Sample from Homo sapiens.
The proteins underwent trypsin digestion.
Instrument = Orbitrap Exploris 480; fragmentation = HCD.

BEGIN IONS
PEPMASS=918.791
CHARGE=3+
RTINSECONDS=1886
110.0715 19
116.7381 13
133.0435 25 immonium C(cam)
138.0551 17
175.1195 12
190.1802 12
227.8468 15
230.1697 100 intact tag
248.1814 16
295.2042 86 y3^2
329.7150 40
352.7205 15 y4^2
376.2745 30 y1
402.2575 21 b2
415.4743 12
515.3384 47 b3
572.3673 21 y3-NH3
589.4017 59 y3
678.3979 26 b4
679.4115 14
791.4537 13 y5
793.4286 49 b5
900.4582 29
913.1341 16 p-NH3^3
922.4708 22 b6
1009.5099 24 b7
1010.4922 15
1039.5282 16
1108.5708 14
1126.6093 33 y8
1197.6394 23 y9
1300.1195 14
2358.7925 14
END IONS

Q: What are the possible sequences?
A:
1. [+229.1629]-TALYDESC[+57.0215]SSTLASTFSN[+0.9840]GRK[+229.1629] (prob. 0.99)

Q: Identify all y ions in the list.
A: y1, y3, y4, y5, y8 and y9.